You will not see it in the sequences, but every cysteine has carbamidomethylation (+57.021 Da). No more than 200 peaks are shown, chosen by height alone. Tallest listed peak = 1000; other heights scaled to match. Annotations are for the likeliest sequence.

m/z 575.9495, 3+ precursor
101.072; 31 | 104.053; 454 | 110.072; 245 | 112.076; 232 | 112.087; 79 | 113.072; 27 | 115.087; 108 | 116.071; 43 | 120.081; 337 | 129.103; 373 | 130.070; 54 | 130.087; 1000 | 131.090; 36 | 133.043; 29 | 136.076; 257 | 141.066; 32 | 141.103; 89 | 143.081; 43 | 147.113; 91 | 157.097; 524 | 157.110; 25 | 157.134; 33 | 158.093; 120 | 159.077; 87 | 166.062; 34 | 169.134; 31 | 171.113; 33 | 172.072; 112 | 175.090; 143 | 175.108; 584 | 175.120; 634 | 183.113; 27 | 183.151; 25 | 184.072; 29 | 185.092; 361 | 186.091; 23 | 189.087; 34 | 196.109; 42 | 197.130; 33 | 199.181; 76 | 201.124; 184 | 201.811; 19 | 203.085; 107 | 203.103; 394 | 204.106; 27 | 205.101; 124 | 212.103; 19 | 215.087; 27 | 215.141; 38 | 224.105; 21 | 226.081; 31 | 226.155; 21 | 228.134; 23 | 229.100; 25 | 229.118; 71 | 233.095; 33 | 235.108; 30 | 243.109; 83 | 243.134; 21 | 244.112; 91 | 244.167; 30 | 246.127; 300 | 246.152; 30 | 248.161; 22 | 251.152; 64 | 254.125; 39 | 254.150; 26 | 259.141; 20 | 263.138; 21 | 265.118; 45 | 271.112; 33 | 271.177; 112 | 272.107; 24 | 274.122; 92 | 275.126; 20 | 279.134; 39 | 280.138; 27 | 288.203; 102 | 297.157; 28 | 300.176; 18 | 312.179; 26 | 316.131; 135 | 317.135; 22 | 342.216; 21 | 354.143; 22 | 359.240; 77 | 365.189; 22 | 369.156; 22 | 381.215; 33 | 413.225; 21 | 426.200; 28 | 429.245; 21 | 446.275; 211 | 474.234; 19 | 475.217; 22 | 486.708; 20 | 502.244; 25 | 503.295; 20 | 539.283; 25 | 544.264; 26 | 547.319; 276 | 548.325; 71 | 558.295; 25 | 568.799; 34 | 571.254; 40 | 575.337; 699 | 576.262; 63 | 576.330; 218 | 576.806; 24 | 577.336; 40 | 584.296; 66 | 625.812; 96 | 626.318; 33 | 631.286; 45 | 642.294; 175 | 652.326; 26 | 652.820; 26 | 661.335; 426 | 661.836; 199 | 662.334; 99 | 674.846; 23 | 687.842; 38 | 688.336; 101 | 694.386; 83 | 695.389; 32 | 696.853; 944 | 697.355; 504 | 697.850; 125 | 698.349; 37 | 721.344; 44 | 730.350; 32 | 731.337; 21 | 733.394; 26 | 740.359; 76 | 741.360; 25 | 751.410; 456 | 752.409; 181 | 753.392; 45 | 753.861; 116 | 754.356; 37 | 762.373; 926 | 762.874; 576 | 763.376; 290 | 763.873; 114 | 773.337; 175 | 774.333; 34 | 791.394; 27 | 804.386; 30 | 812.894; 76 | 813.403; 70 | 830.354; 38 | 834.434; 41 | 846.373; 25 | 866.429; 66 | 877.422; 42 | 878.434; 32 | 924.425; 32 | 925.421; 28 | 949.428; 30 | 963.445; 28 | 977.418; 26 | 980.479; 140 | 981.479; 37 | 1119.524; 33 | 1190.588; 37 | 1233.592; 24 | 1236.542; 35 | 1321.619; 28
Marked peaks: 175.120 y1+ +R, 288.203 y2+ +L, 359.240 y3+ +A, 446.275 y4+ +S, 547.319 y5+ +T, 694.386 y6+ +F, 751.410 y7+ +G, 866.429 y8+ +D, 980.479 y9+ +N, 568.799 y10++ +R, 625.812 y11++ +N, 661.335 y12++ +A, 696.853 y13++ +A, 762.373 y14++ +M, 812.894 y15++ +T, 203.103 b2+ +TT, 157.110 y1-H2O+, 158.093 y1-NH3+, 271.177 y2-NH3+, 342.216 y3-NH3+, 429.245 y4-NH3+, 733.394 y7-H2O+, 963.445 y9-NH3+, 1233.592 y11-NH3+, 652.326 y12-H2O++, 652.820 y12-NH3++, 687.842 y13-H2O++, 688.336 y13-NH3++, 753.861 y14-NH3++, 804.386 y15-NH3++, 185.092 b2-H2O+, 316.131 b3-H2O+, 175.108 a2+, 115.087 internal AA-CO, 141.066 internal SA-H2O, 143.081 internal AA, 159.077 internal SA, 175.090 internal MA-CO, 189.087 internal TS, 203.085 internal MA, 205.101 internal TM-CO, 215.087 internal TM-H2O, 233.095 internal TM, 274.122 internal MAA, 413.225 internal AANR, 104.053 Imm-M, 112.087 Imm-R-NH3, 120.081 Imm-F, 204.106 b2+ M+1, 275.126 internal MAA M+1, 317.135 b3-H2O+ M+1, 548.325 y5+ M+1, 626.318 y11++ M+1, 661.836 y12++ M+1, 662.334 y12++ M+2, 695.389 y6+ M+1, 697.355 y13++ M+1, 752.409 y7+ M+1, 754.356 y14-NH3++ M+1, 762.874 y14++ M+1, 763.376 y14++ M+2, 763.873 y14++ M+3, 813.403 y15++ M+1, 981.479 y9+ M+1
Rank 1: TTMAANRNDGFTSALR (very strong)
Elemental formula: C70H116N24O25S
Calculated mass: 1724.8264 Da
Backbone bonds with an ion: 15 of 15
Species: Neurospora crassa
Observed mass: 1724.827 Da
Stretches of unproven order: none

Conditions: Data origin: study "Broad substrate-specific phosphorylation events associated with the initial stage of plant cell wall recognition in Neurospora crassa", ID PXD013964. Species of origin: Neurospora crassa. Experimental condition: strain: FGSC 2489; genotype: wild type; medium: Vogel's salts, pre-grown on 2% sucrose; treatment: D-galacturonic acid + L-rhamnose; dose: 1 mM each; time: 2 minute. Proteins were cut into peptides with trypsin. Instrument for these spectra: Q Exactive.